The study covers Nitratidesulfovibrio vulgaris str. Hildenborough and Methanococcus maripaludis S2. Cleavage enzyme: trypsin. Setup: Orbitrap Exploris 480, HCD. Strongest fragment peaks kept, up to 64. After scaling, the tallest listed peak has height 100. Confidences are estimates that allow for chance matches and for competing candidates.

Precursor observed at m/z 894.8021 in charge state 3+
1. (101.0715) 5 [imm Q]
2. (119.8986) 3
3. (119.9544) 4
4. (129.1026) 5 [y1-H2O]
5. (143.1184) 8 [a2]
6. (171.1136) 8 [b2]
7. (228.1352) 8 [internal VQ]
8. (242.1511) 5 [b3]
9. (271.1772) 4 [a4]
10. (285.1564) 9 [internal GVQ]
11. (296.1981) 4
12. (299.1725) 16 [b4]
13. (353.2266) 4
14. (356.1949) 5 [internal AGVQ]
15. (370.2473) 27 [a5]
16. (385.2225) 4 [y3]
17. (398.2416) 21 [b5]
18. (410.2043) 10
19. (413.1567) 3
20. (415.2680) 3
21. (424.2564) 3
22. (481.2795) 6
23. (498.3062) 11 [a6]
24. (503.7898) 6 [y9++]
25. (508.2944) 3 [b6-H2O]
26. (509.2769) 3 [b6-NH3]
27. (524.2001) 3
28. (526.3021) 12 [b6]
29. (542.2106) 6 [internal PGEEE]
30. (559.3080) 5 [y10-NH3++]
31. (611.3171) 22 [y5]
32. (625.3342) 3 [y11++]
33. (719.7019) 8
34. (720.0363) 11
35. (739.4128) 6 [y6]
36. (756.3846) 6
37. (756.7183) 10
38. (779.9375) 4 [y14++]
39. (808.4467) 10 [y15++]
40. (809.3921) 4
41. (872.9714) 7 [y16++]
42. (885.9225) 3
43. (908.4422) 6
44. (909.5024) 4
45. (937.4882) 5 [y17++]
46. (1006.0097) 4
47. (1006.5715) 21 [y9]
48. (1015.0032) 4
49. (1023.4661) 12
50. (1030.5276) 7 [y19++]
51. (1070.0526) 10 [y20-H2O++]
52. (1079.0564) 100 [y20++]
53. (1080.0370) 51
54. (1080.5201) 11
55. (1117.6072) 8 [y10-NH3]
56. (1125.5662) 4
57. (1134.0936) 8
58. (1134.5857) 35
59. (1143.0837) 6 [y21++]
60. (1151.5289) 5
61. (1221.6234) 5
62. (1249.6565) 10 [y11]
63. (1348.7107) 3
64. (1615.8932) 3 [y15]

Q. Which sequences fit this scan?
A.
1) GLAGVQPGEEEGPLVDQPGLKPETHK, 0.99

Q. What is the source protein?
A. Conserved domain protein (DVU_2326, Q729M4, Nitratidesulfovibrio vulgaris), residues 99 to 124.

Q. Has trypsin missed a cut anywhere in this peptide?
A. No, none.

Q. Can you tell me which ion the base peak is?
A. Identity of m/z 1079.0564: y20++ - the last 20 residues (PGEEEGPLVDQPGLKPETHK), charge 2+.

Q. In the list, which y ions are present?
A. y3, y5, y6, y9, y11, y14, y15, y16, y17, y19, y20 and y21.